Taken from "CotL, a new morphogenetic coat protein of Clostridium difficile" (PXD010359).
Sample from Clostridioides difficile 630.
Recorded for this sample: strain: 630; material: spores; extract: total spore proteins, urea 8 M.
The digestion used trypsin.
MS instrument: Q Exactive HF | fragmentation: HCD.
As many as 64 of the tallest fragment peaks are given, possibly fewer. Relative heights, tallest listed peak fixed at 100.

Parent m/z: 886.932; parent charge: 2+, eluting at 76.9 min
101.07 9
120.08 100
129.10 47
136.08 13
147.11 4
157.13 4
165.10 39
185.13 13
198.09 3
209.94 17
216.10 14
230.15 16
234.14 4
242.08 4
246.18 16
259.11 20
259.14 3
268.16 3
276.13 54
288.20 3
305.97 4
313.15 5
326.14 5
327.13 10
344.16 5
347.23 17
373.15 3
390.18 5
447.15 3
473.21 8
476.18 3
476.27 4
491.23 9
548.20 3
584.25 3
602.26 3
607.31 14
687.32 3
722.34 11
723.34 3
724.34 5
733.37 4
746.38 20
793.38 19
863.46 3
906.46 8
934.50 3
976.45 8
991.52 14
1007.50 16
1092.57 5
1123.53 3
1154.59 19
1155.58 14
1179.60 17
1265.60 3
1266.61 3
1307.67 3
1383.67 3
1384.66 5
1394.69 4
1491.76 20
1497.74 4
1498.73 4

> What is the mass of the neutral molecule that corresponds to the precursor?
Evaluating 2 × (m/z − 1.00728) gives 1771.849 Da.

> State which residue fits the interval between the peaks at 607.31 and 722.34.
It works out to 115.03, which fits aspartate (D) (residue mass 115.03).

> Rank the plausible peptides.
1) FQNTQFTIADMETKV | very high

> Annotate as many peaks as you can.
imm. F: 120.08
b2: 276.13
b2-NH3: 259.11
y10: 1154.59
y7: 793.38
y3: 347.23
internal TK: 230.15
y2: 246.18
y9: 1007.50
internal NT: 216.10
y5: 607.31
internal IA: 185.13
y6: 722.34
imm. Q: 101.07
b4: 491.23
b4-H2O: 473.21
y8: 906.46
internal QNT-H2O: 326.14
b3: 390.18
internal QNT: 344.16
y13 iso1: 1498.73
y13: 1497.74
y4: 476.27
internal IA-CO: 157.13
y11-NH3 iso1: 1266.61
y12: 1383.67
b3-NH3: 373.15
y11-NH3: 1265.60
b5-NH3: 602.26
internal NT-H2O: 198.09
internal ADME: 447.15

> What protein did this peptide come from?
Acyl-CoA dehydrogenase, short-chain specific (acdB, Q188I5), residues 276 to 290.

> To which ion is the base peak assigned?
m/z 120.08 = imm. F; the immonium ion of phenylalanine.

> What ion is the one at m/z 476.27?
What appears at m/z 476.27 is y4, namely the last 4 residues (ETKV), charge 1+.

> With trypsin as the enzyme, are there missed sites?
1, C-terminal to K14.